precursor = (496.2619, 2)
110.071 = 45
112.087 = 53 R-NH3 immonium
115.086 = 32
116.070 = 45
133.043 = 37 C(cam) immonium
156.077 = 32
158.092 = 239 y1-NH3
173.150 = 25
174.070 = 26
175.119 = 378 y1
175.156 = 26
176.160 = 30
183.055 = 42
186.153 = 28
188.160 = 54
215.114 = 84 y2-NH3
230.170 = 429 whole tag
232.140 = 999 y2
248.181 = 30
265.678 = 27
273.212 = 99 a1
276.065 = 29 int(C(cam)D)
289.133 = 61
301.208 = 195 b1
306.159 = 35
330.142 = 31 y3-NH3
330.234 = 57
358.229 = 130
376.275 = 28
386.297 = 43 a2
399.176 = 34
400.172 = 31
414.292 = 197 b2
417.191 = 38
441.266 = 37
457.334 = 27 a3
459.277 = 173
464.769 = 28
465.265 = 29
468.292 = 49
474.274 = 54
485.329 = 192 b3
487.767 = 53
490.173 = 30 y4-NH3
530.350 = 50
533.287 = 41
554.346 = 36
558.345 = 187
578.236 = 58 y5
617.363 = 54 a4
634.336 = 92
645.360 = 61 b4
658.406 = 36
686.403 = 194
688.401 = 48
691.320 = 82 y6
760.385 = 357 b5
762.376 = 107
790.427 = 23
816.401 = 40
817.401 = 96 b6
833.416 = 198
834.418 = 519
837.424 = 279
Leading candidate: (tmt)-ALAC(cam)DGR 0.99
Modifications: a TMT 6/10/11-plex tag on the N-terminus and carbamidomethylation on C4; Elemental formula: C37[13C]4H71N12[15N]O13S; Theoretical neutral mass: 990.5120 Da; Precursor mass error: -2.7 ppm; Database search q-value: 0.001; Taxon: Mus musculus; Residues the ladder does not order: none

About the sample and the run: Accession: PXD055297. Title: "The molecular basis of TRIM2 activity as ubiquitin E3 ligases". The study's record names Homo sapiens and Mus musculus. The sample: method: TMT isobaric labelling, high pH reversed-phase fractionation, nanoLC-MS/MS DDA; fraction: fraction 7. The enzyme used for digestion was trypsin. Ion dissociation was performed by HCD.